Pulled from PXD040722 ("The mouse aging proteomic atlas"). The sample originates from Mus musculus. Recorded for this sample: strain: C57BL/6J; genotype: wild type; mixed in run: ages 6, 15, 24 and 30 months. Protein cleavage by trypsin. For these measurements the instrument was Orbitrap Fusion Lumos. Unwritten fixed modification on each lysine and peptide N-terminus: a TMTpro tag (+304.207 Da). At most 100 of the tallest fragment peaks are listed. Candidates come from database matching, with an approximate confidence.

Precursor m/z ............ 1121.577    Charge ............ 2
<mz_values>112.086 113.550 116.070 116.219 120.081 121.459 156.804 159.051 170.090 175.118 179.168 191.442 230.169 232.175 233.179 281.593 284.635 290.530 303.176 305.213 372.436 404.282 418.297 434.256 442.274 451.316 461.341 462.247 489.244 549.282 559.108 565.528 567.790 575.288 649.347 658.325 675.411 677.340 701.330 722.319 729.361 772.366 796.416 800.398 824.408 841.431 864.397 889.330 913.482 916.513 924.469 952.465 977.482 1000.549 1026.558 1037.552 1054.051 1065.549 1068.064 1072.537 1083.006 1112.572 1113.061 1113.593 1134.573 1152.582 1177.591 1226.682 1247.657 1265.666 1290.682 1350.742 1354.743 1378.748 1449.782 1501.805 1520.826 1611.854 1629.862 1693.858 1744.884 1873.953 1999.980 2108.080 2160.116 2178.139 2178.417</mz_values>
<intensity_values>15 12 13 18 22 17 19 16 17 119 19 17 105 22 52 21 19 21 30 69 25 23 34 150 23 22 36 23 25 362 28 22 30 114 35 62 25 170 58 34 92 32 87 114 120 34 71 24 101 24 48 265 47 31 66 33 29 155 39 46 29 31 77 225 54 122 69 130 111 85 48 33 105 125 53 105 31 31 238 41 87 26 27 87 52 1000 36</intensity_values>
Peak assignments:
- 175.118: y1
- 303.176: y2
- 575.288: y5
- 722.319: y6
- 864.397: y8
- 977.482: y9
- 489.244: y9²⁺
- 1177.591: y11
- 1290.682: y12
- 1693.858: y15
- 434.256: b1
- 549.282: b2
- 677.340: b3
- 824.408: b4
- 952.465: b5
- 1065.549: b6
- 1152.582: b7
- 1265.666: b8
- 1378.748: b9
- 1449.782: b10
- 1520.826: b11
- 658.325: y6-CH4SO
- 729.361: y7-CH4SO
- 800.398: y8-CH4SO
- 913.482: y9-CH4SO
- 1113.593: y11-CH4SO
- 1226.682: y12-CH4SO
- 1354.743: y13-CH4SO
- 1501.805: y14-CH4SO
- 1629.862: y15-CH4SO
- 1744.884: y16-CH4SO
- 1134.573: b7-H2O
- 1247.657: b8-H2O
- 649.347: a3
- 796.416: a4
- 924.469: a5
- 1037.552: a6
- 1112.572: parent-H2O²⁺
- 1113.061: parent-NH3²⁺
- 112.086: imm R-NH3
- 120.081: imm F
- 305.213: intact tag
Candidates, best first:
#1 EDQFQLSLLAAM(+15.99)GNTQR (confident, 99%)
Modifications: oxidation on M12
Source protein: Coatomer subunit beta (Copb1, Q9JIF7)
Location: 686-702
Organism: Mus musculus
Measured neutral mass: 2241.139 Da